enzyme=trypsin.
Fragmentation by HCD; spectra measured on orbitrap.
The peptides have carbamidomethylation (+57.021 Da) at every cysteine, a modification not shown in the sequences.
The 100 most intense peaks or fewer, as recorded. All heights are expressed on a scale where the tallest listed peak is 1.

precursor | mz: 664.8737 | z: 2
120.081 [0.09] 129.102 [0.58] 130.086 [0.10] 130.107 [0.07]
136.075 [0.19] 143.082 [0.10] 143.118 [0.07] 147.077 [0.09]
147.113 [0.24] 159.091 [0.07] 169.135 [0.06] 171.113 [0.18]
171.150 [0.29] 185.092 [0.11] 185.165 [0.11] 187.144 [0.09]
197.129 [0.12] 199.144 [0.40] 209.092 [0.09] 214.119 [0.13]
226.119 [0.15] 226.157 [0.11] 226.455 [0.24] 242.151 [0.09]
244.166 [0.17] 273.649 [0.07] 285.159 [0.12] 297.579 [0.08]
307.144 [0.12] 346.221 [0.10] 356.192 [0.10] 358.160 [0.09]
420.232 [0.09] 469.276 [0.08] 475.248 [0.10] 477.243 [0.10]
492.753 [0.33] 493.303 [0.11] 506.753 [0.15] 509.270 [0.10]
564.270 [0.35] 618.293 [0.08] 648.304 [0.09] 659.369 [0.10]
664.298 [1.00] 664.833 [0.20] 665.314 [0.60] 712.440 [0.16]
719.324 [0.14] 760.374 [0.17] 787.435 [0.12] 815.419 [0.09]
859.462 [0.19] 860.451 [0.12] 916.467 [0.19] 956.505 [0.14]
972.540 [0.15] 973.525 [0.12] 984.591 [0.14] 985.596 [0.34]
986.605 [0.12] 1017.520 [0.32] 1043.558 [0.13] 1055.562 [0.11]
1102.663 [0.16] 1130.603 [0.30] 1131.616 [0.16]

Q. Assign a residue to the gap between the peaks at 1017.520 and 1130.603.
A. Gap: 113.083 | Match: leucine or isoleucine (L/I) | Residue mass: 113.084

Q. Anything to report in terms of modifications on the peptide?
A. Nope.

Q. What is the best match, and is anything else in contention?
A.
1. VVLTEQALADAAK: secure

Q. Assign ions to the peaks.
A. 129.102 [y1-H2O], 130.086 [y1-NH3], 130.107 [y1-H2O iso1], 147.113 [y1], 171.150 [a2], 199.144 [b2], 475.248 [y5], 509.270 [y10++], 659.369 [y7], 787.435 [y8], 916.467 [y9], 1017.520 [y10], 1130.603 [y11], 1131.616 [y11 iso1]
Looks chimeric with: AAAAALVEAGADAVK (2+), giving 143.082 [b2], 214.119 [b3], 356.192 [b5], 469.276 [b6], 972.540 [y10]